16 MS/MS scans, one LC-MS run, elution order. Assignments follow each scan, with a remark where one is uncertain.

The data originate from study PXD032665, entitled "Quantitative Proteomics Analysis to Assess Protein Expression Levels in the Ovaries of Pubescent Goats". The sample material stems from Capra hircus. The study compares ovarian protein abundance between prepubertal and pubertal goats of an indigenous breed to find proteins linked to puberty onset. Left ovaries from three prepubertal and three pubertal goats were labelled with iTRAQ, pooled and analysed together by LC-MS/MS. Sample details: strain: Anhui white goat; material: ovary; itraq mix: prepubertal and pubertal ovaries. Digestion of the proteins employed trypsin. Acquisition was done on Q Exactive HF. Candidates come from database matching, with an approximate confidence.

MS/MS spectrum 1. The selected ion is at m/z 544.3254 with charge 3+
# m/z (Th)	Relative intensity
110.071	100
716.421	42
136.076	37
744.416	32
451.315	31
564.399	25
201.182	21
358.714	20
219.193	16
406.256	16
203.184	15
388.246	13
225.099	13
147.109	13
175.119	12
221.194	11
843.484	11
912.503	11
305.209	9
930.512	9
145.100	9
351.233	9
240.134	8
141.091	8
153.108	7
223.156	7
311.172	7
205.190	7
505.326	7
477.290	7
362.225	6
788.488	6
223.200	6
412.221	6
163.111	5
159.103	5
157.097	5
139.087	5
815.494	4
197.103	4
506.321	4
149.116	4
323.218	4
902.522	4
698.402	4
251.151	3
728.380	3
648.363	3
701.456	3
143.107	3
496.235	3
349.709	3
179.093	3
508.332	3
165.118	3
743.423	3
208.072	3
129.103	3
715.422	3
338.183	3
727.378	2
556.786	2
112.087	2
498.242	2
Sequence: [iTRAQ8plex]-TAD[Dehydrated]GIVSHLK[iTRAQ8plex] - 80%
Ions assigned: 110.071 -> imm. H; 305.209 -> tag ion; 351.233 -> y3++; 406.256 -> b1+; 451.315 -> y1+; 477.290 -> b2+; 564.399 -> y2+; 701.456 -> y3+; 716.421 -> a5+; 744.416 -> b5+; 788.488 -> y4+; 843.484 -> b6+; 902.522 -> a7+; 912.503 -> b7-H2O+; 930.512 -> b7+

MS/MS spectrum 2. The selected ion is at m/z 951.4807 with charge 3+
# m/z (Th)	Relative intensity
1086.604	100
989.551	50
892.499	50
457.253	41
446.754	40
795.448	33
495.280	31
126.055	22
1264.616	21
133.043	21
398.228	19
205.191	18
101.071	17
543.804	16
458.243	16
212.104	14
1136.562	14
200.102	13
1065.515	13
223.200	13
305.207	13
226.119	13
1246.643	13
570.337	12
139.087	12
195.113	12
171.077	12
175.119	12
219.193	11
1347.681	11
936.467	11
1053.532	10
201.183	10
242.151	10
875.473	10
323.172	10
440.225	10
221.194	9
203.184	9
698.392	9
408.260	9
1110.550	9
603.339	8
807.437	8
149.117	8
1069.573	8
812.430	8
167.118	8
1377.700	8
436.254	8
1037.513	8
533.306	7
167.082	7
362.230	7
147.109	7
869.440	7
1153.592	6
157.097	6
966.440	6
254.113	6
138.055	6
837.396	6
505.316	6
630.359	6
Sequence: VDC[Carbamidomethyl]K[iTRAQ8plex]EEAQIQTC[Carbamidomethyl]PPPPQIPNAR - 99%
Cleavages seen: 16 of 21
Residues whose order the peaks leave open: V1-K4, P19-A21
Ions assigned: 101.071 -> imm. Q; 133.043 -> imm. C(cam); 167.118 -> internal-PP-CO; 175.119 -> y1+; 195.113 -> internal-PP; 200.102 -> internal-AQ; 212.104 -> internal-PN; 226.119 -> internal-PQ; 242.151 -> internal-QI; 323.172 -> internal-PPQ; 398.228 -> y7++; 436.254 -> internal-PPQI; 440.225 -> y4-NH3+; 446.754 -> y8++; 457.253 -> y4+; 495.280 -> y9++; 533.306 -> internal-PPPQI; 543.804 -> y10++; 570.337 -> y5+; 630.359 -> internal-PPPPQI; 698.392 -> y6+; 795.448 -> y7+; 807.437 -> b4+; 875.473 -> y8-NH3+; 892.499 -> y8+; 936.467 -> b5+; 989.551 -> y9+; 1065.515 -> b6+; 1069.573 -> y10-NH3+; 1086.604 -> y10+; 1136.562 -> b7+; 1246.643 -> y11+; 1264.616 -> b8+; 1347.681 -> y12+; 1377.700 -> b9+

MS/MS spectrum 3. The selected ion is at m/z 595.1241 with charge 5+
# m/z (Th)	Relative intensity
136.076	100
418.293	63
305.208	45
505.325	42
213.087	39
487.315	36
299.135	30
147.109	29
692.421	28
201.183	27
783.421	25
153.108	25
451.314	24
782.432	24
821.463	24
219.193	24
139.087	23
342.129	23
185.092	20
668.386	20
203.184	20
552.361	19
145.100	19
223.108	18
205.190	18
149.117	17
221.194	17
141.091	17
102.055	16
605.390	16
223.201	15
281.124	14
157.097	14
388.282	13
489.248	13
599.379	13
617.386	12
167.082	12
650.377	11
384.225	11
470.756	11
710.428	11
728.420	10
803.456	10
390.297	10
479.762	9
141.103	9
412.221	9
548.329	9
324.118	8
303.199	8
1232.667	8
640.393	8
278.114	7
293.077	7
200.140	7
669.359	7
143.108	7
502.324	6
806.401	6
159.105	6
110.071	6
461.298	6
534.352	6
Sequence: none found

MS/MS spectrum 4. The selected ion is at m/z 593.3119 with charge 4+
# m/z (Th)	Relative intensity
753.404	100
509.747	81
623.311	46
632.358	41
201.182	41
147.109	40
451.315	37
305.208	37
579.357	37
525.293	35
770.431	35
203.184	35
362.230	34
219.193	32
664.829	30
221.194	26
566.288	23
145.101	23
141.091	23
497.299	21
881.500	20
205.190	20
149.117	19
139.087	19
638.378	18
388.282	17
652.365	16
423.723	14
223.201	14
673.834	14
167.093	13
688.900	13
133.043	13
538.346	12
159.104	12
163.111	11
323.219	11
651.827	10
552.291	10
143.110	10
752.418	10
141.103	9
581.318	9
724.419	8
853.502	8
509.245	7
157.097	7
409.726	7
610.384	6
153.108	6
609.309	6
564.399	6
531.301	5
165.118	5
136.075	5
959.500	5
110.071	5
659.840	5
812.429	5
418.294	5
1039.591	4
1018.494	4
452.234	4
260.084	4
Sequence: [iTRAQ8plex]-FEAH[Carbamidomethyl]GDINTIVC[Carbamidomethyl]NSK[iTRAQ8plex] - 65% / [iTRAQ8plex]-FEAHGD[Carbamidomethyl]INTIVC[Carbamidomethyl]NSK[iTRAQ8plex] - 10%
Positional isomers that this scan does not fully resolve.
Ions assigned, taking the likeliest candidate: 110.071 -> imm. H; 133.043 -> imm. C(cam); 423.723 -> b4++; 451.315 -> y1+; 452.234 -> b5++; 509.747 -> b6++; 538.346 -> y2+; 566.288 -> b7++; 581.318 -> b2+; 623.311 -> b8++; 652.365 -> b3+; 664.829 -> b9-H2O++; 673.834 -> b9++; 812.429 -> y4+; 1018.494 -> b6+

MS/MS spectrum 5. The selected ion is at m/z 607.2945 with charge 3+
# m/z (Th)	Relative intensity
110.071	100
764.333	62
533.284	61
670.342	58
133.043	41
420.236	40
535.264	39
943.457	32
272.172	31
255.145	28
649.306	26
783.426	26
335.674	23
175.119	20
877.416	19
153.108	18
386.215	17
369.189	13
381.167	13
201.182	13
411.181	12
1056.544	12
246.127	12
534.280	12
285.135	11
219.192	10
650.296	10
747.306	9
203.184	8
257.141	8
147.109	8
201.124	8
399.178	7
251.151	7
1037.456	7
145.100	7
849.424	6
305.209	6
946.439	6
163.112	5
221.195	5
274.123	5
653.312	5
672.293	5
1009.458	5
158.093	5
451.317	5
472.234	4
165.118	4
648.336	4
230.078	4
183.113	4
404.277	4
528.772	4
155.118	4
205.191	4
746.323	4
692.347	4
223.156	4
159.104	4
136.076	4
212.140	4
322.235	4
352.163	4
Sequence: [iTRAQ8plex]-DDNN[Deamidated]LC[Carbamidomethyl]LHFNPR - 95%
Cleavages seen: 11 of 11
Residues whose order the peaks leave open: none
Ions assigned: 110.071 -> imm. H; 133.043 -> imm. C(cam); 158.093 -> y1-NH3+; 175.119 -> y1+; 223.156 -> internal-LH-CO; 230.078 -> internal-DN; 246.127 -> internal-LC[Carbamidomethyl]-CO; 251.151 -> internal-LH; 255.145 -> y2-NH3+; 257.141 -> internal-HF-CO; 272.172 -> y2+; 274.123 -> internal-LC[Carbamidomethyl]; 285.135 -> internal-HF; 335.674 -> y5++; 369.189 -> y3-NH3+; 386.215 -> y3+; 399.178 -> internal-HFN; 411.181 -> internal-C[Carbamidomethyl]LH; 420.236 -> b1+; 472.234 -> y7++; 528.772 -> y8++; 533.284 -> y4+; 535.264 -> b2+; 649.306 -> b3+; 653.312 -> y5-NH3+; 670.342 -> y5+; 746.323 -> b4-H2O+; 747.306 -> b4-NH3+; 764.333 -> b4+; 783.426 -> y6+; 849.424 -> a5+; 877.416 -> b5+; 943.457 -> y7+; 1009.458 -> a6+; 1037.456 -> b6+; 1056.544 -> y8+

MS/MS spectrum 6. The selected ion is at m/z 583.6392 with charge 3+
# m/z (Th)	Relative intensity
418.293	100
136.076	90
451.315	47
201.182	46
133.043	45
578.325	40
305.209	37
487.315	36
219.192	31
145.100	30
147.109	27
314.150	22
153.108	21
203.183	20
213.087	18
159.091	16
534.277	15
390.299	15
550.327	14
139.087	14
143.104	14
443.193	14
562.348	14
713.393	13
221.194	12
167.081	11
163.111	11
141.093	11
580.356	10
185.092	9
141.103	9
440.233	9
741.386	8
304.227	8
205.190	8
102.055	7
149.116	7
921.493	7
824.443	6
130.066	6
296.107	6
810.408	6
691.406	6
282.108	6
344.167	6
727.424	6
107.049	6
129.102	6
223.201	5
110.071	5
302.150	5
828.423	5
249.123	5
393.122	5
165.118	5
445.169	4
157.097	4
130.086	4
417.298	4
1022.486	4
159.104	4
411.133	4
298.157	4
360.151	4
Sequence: [iTRAQ8plex]-IC[Carbamidomethyl]YSPD[Dehydrated]FEK[iTRAQ8plex] - 90%
Cleavages seen: 8 of 8
Residues whose order the peaks leave open: none
Ions assigned: 102.055 -> imm. E; 133.043 -> imm. C(cam); 136.076 -> imm. Y; 282.108 -> internal-SPD[Dehydrated]; 305.209 -> tag ion; 390.299 -> a1+; 393.122 -> internal-C[Carbamidomethyl]YS-H2O; 411.133 -> internal-C[Carbamidomethyl]YS; 418.293 -> b1+; 445.169 -> internal-YSPD[Dehydrated]; 451.315 -> y1+; 550.327 -> a2+; 562.348 -> y2-H2O+; 578.325 -> b2+; 580.356 -> y2+; 713.393 -> a3+; 727.424 -> y3+; 741.386 -> b3+; 810.408 -> b4-H2O+; 824.443 -> y4+; 828.423 -> b4+; 921.493 -> y5+; 1022.486 -> b6+

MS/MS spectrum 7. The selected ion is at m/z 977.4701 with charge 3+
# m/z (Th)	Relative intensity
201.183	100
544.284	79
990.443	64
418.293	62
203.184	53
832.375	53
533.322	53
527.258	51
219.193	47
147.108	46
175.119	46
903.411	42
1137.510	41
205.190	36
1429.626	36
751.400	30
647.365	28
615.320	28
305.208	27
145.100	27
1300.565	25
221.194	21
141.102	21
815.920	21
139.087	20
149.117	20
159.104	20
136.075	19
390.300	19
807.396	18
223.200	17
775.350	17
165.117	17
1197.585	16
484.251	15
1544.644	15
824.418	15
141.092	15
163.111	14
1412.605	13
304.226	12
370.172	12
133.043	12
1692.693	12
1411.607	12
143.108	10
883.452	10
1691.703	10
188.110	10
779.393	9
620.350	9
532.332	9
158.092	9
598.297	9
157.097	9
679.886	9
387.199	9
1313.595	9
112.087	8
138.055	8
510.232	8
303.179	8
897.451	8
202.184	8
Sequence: [iTRAQ8plex]-IN[Deamidated]NC[Carbamidomethyl]K[iTRAQ8plex]FDEYFSAGC[Carbamidomethyl]APGSQR - 95%
Cleavages seen: 17 of 19
Residues whose order the peaks leave open: P16-S18
Ions assigned: 112.087 -> imm. R-NH3; 133.043 -> imm. C(cam); 136.075 -> imm. Y; 158.092 -> y1-NH3+; 175.119 -> y1+; 303.179 -> y2+; 370.172 -> internal-PGSQ; 390.300 -> a1+; 418.293 -> b1+; 527.258 -> y5-NH3+; 533.322 -> b2+; 544.284 -> y5+; 598.297 -> y6-NH3+; 615.320 -> y6+; 620.350 -> b5++; 647.365 -> b3+; 751.400 -> b7++; 775.350 -> y7+; 807.396 -> b4+; 815.920 -> b8++; 832.375 -> y8+; 897.451 -> b9++; 903.411 -> y9+; 990.443 -> y10+; 1137.510 -> y11+; 1300.565 -> y12+; 1411.607 -> y13-H2O+; 1412.605 -> y13-H2O+ 13C; 1429.626 -> y13+; 1544.644 -> y14+; 1691.703 -> y15+; 1692.693 -> y15+ 13C

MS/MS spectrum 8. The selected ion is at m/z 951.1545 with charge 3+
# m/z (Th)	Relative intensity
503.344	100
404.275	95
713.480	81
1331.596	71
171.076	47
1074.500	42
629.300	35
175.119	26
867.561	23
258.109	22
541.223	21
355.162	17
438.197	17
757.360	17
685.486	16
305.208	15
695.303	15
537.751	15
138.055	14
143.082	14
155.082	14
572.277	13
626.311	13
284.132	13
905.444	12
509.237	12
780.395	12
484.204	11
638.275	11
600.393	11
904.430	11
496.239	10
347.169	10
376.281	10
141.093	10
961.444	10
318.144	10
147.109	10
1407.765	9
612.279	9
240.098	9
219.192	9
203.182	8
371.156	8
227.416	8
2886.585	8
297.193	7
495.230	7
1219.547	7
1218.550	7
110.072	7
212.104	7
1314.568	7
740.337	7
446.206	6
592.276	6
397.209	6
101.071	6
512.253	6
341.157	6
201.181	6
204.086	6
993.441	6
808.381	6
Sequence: [iTRAQ8plex]-VVPLPGP[Oxidation]P[Oxidation]GAEGLP[Oxidation]GSP[Oxidation]GFQGPQGDR - 60% / [iTRAQ8plex]-VVPLP[Oxidation]GPP[Oxidation]GAEGLP[Oxidation]GSP[Oxidation]GFQGPQGDR - 5%
Positional isomers that this scan does not fully resolve.
Ions assigned, taking the likeliest candidate: 101.071 -> imm. Q; 143.082 -> internal-GP[Oxidation]-CO; 155.082 -> internal-PG; 171.076 -> internal-GP[Oxidation]; 175.119 -> y1+; 240.098 -> internal-GAE-H2O; 258.109 -> internal-GAE; 318.144 -> internal-P[Oxidation]GF; 347.169 -> y3+; 355.162 -> internal-P[Oxidation]P[Oxidation]GA; 371.156 -> internal-P[Oxidation]GAE; 376.281 -> a1+; 404.275 -> b1+; 438.197 -> internal-PGP[Oxidation]P[Oxidation]G; 446.206 -> internal-P[Oxidation]GFQ; 484.204 -> internal-P[Oxidation]P[Oxidation]GAE; 503.344 -> b2+; 509.237 -> internal-PGP[Oxidation]P[Oxidation]GA; 537.751 -> y10++; 541.223 -> internal-P[Oxidation]P[Oxidation]GAEG; 572.277 -> y5+; 600.393 -> b3+; 612.279 -> y6-NH3+; 629.300 -> y6+; 685.486 -> a4+; 713.480 -> b4+; 740.337 -> y7-NH3+; 757.360 -> y7+; 867.561 -> b6+; 904.430 -> y8+; 961.444 -> y9+; 1074.500 -> y10+; 1218.550 -> y12+; 1219.547 -> y12+ 13C; 1314.568 -> y13-NH3+; 1331.596 -> y13+; 1407.765 -> b12+

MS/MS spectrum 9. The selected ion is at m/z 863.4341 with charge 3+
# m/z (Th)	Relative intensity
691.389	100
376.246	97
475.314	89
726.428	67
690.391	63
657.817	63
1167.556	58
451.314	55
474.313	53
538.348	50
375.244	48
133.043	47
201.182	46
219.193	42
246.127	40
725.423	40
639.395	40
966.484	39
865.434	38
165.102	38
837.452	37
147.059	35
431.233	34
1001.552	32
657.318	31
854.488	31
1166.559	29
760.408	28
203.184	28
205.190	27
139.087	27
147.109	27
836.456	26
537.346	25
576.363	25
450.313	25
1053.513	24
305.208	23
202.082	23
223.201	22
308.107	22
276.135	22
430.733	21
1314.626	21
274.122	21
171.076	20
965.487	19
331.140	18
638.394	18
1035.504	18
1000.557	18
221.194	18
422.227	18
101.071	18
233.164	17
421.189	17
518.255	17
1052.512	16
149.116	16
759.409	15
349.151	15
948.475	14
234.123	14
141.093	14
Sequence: [iTRAQ8plex]-AVTDC[Propionamide]TSNFC[Carbamidomethyl]LFQSTSK[iTRAQ8plex] - 90%
Cleavages seen: 15 of 16
Residues whose order the peaks leave open: C10-L11
Ions assigned: 101.071 -> imm. Q; 133.043 -> imm. C(cam); 331.140 -> internal-SNF-H2O; 349.151 -> internal-SNF; 376.246 -> b1+; 421.189 -> internal-FC[Carbamidomethyl]L; 451.314 -> y1+; 475.314 -> b2+; 538.348 -> y2+; 576.363 -> b3+; 639.395 -> y3+; 691.389 -> b4+; 726.428 -> y4+; 837.452 -> y5-NH3+; 854.488 -> y5+; 865.434 -> b5+; 948.475 -> b6-H2O+; 966.484 -> b6+; 1001.552 -> y6+; 1035.504 -> b7-H2O+; 1053.513 -> b7+; 1167.556 -> b8+; 1314.626 -> b9+

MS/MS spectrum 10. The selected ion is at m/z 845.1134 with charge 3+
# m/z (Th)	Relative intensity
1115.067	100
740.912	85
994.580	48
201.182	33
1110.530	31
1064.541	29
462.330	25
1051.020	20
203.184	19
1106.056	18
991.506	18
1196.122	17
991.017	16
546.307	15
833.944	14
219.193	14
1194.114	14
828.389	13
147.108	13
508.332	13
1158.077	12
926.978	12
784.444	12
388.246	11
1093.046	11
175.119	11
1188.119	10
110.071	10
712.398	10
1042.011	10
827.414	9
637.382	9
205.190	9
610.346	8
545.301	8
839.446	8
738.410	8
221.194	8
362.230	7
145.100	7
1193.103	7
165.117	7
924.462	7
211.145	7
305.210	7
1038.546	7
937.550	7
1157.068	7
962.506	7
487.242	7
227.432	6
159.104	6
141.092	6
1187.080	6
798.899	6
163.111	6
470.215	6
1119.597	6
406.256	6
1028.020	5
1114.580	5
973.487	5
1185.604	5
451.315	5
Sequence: [iTRAQ8plex]-TFGAGEADC[Carbamidomethyl]GLRPLFE[Carbamidomethyl]K[iTRAQ8plex] - 75%
Ions assigned: 305.210 -> tag ion; 406.256 -> b1+; 451.315 -> y1+; 487.242 -> internal-C[Carbamidomethyl]GLR; 610.346 -> b3+; 637.382 -> y2+; 738.410 -> b5+; 740.912 -> y9++; 784.444 -> y3+; 833.944 -> y11++; 839.446 -> p-NH3+++; 926.978 -> y13++; 962.506 -> y14++; 991.017 -> y15++; 994.580 -> y5+; 1042.011 -> b16++; 1064.541 -> y16++

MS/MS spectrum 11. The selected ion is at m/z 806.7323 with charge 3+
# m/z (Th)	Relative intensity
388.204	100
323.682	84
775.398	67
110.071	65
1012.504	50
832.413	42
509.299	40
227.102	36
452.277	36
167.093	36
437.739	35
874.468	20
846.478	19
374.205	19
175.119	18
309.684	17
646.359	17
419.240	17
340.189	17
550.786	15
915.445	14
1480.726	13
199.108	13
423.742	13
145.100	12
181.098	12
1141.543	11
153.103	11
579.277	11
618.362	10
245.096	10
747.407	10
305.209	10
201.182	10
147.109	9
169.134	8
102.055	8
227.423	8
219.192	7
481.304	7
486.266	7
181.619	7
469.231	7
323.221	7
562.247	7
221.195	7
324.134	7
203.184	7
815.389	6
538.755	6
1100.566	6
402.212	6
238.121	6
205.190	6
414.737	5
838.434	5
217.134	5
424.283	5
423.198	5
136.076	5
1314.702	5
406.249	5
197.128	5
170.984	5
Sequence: [iTRAQ8plex]-FH[Carbamidomethyl]EVPELEPM[Oxidation]GPVC[Carbamidomethyl]PFR - 30% / [iTRAQ8plex]-FH[Carbamidomethyl]EVPELEP[Oxidation]MGPVC[Carbamidomethyl]PFR - 20% / [iTRAQ8plex]-FH[Carbamidomethyl]EVPELEPMGP[Oxidation]VC[Carbamidomethyl]PFR - 10% / [iTRAQ8plex]-FH[Carbamidomethyl]EVPELEPM[Oxidation]PGVC[Carbamidomethyl]PFR - 10%
Ions assigned, taking the likeliest candidate: 102.055 -> imm. E; 110.071 -> imm. H; 169.134 -> internal-VP-CO; 175.119 -> y1+; 197.128 -> internal-VP; 199.108 -> internal-PE-CO; 227.102 -> internal-PE; 245.096 -> internal-PM[Oxidation]; 323.682 -> b2++; 388.204 -> b3++; 402.212 -> y3-NH3+; 419.240 -> y3+; 423.198 -> internal-H[Carbamidomethyl]EV; 424.283 -> a1+; 437.739 -> b4++; 452.277 -> b1+; 469.231 -> internal-PELE; 486.266 -> b5++; 538.755 -> y9++; 550.786 -> b6++; 562.247 -> y4-NH3+; 579.277 -> y4+; 618.362 -> a2+; 646.359 -> b2+; 747.407 -> a3+; 775.398 -> b3+; 815.389 -> y7-NH3+; 832.413 -> y7+; 846.478 -> a4+; 874.468 -> b4+; 915.445 -> y8-CH4SO+; 1012.504 -> y9-CH4SO+; 1100.566 -> b6+; 1141.543 -> y10-CH4SO+; 1480.726 -> y13-CH4SO+

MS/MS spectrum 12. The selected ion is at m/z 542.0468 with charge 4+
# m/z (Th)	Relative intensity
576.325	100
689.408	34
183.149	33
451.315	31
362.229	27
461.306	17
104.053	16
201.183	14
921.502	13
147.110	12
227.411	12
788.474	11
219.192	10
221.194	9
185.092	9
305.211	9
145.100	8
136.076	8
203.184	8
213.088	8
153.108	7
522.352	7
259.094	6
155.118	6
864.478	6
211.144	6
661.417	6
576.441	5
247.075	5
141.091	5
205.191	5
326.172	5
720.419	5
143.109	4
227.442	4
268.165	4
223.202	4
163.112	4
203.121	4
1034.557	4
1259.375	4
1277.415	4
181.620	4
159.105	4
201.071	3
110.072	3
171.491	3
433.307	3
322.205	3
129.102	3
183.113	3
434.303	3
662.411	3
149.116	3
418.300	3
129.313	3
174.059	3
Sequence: [iTRAQ8plex]-GVDIVMDPLGGSDT[Dehydrated]AK[iTRAQ8plex] - 45% / [iTRAQ8plex]-GVDIVMDPLGGSD[Dehydrated]TAK[iTRAQ8plex] - 30% / [iTRAQ8plex]-GVDIVMDPLGGS[Dehydrated]DTAK[iTRAQ8plex] - 10%
Positional isomers that this scan does not fully resolve.
Ions assigned, taking the likeliest candidate: 104.053 -> imm. M; 183.149 -> internal-PL-CO; 185.092 -> internal-DP-CO; 211.144 -> internal-PL; 213.088 -> internal-DP; 247.075 -> internal-MD; 268.165 -> internal-PLG; 305.211 -> tag ion; 326.172 -> internal-DPL; 362.229 -> b1+; 433.307 -> a2+; 451.315 -> y1+; 461.306 -> b2+; 522.352 -> y2+; 576.325 -> b3+; 661.417 -> a4+; 689.408 -> b4+; 720.419 -> y4+; 788.474 -> b5+; 864.478 -> y6+; 921.502 -> y7+; 1034.557 -> b7+

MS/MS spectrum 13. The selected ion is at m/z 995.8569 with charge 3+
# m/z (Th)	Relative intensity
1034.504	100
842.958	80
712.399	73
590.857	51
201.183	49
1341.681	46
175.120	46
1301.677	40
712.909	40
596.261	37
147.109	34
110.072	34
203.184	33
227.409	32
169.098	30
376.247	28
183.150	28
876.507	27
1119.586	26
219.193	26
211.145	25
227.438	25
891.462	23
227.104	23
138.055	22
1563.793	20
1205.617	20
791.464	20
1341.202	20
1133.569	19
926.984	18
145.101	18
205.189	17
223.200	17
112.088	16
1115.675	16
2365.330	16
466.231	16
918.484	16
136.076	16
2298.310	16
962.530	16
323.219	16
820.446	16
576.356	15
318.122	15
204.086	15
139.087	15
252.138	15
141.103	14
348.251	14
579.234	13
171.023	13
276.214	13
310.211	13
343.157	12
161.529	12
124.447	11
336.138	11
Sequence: [iTRAQ8plex]-ALSK[iTRAQ8plex]D[Carbamidomethyl]QDFNPAVPLVENFC[Carbamidomethyl]R - 40%
Ions assigned: 175.120 -> y1+; 310.211 -> internal-VPL; 318.122 -> y2-NH3+; 343.157 -> internal-VEN; 348.251 -> a1+; 376.247 -> b1+; 576.356 -> b3+; 579.234 -> y4-NH3+; 590.857 -> b5++; 596.261 -> y4+; 712.399 -> b7++; 820.446 -> internal-SK[iTRAQ8plex]D[Carbamidomethyl]Q; 842.958 -> b9++; 918.484 -> b11-NH3++; 1034.504 -> y8+; 1133.569 -> y9+; 1205.617 -> y17++; 1301.677 -> y11+

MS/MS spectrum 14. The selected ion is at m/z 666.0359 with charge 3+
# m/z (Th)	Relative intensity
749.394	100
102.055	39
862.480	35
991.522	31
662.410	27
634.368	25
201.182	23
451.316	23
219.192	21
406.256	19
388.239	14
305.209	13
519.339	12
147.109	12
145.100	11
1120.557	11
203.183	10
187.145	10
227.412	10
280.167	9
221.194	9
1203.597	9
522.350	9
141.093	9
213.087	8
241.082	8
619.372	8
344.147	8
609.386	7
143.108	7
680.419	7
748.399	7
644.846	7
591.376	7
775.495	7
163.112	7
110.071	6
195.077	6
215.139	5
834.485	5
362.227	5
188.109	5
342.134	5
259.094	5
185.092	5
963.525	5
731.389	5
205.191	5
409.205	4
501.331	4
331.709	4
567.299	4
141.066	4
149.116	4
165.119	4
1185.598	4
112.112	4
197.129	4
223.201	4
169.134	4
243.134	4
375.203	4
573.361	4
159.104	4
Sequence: unidentified

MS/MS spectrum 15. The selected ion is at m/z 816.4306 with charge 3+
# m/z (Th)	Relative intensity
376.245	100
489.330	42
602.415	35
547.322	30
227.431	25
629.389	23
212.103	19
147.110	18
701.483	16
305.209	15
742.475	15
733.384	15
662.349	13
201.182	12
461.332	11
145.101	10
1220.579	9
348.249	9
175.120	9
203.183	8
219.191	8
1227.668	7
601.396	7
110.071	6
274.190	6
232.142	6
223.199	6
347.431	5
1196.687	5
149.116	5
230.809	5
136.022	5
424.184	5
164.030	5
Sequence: [iTRAQ8plex]-PGGLLLGDEAPNFEAN[Deamidated]TTIGR - 90%
Cleavages seen: 8 of 20
Residues whose order the peaks leave open: P1-L4, L6-A10, P11-E14, T17-I19
Ions assigned: 175.120 -> y1+; 232.142 -> y2+; 547.322 -> y5+; 601.396 -> a4+; 629.389 -> b4+; 662.349 -> y6+; 733.384 -> y7+; 742.475 -> b5+; 1220.579 -> y11+; 1227.668 -> b10+

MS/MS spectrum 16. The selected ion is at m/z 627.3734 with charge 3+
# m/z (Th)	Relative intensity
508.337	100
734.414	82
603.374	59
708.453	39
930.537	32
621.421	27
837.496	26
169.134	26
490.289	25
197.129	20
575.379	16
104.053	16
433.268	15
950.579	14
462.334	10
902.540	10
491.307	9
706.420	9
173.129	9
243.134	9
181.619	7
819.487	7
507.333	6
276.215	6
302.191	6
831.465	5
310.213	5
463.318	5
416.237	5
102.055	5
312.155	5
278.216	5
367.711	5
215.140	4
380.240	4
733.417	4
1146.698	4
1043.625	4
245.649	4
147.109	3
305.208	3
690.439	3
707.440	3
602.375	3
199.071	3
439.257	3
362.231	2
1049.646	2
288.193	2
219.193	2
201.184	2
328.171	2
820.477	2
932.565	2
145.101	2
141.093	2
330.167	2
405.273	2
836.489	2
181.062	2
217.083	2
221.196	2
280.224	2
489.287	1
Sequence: no confident match